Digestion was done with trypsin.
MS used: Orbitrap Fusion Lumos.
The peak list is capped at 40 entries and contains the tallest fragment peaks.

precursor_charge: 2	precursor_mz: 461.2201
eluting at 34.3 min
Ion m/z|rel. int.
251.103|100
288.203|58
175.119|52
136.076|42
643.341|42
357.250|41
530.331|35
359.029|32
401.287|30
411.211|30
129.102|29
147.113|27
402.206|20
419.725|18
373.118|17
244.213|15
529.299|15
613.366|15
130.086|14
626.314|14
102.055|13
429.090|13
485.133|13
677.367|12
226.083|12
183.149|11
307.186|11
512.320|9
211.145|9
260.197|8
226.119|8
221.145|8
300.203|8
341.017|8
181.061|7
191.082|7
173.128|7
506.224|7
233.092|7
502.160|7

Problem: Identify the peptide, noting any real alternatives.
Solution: DYNGDPIK (very high)

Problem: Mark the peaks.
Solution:
y1-H2O: 129.102
y1-NH3: 130.086
imm(Y): 136.076
y1: 147.113
a2: 251.103
y2: 260.197
y3: 357.250
y5: 529.299
y6-NH3: 626.314
y6: 643.341

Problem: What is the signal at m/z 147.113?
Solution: Assignment for m/z 147.113: y1, i.e. the last residue (K), charge 1+.

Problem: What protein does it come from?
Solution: Actin binding protein, putative (EHI_104390, C4LZ50), residues 427 to 434.

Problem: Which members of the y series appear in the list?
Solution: y1, y2, y3, y5 and y6.